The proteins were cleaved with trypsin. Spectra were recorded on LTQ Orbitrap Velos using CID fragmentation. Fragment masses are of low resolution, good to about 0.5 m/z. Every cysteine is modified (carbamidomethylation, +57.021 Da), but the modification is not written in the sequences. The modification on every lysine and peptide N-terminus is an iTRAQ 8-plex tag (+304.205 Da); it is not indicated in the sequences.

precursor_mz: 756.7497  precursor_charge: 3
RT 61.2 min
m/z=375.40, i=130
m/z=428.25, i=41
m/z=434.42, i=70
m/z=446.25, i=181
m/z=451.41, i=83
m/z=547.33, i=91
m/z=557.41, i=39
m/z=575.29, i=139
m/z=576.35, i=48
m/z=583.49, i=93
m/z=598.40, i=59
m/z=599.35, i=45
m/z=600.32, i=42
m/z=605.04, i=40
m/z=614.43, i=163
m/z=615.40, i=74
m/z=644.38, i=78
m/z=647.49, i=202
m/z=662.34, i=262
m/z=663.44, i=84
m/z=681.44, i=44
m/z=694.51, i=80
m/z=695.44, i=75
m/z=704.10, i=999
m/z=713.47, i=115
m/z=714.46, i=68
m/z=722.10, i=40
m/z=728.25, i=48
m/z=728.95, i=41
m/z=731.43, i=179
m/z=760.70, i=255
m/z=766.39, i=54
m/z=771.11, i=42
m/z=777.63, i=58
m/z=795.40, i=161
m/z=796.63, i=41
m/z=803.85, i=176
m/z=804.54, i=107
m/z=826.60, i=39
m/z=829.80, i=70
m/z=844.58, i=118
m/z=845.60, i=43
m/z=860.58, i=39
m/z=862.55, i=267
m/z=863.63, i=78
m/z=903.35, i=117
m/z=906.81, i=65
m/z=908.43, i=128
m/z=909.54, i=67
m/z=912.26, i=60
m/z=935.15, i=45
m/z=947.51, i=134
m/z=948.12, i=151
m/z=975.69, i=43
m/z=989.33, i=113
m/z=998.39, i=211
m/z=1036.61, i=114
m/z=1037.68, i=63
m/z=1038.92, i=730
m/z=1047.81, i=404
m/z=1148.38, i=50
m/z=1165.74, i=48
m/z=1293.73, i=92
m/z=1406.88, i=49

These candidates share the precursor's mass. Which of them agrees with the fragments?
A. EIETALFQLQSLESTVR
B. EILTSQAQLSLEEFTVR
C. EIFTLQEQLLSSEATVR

It is C, EIFTLQEQLLSSEATVR.

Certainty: 0.99
Identified fragments:
375.40  y7²⁺ or y3
428.25  y4-H2O
446.25  y4
547.33  b2
575.29  y5
576.35  y5 isotope
583.49  b7²⁺
644.38  y6-H2O
647.49  b8²⁺
662.34  y6
663.44  y6 isotope
694.51  b3
704.10  b9²⁺
731.43  y7-H2O
760.70  b10²⁺
795.40  b4
803.85  b11²⁺
862.55  y8
863.63  y8 isotope
908.43  b5
909.54  b5 isotope
947.51  b14²⁺
998.39  b15²⁺
1036.61  b6
1037.68  b6 isotope
1038.92  b16-H2O²⁺
1047.81  b16²⁺
1165.74  b7
1293.73  b8
1406.88  b9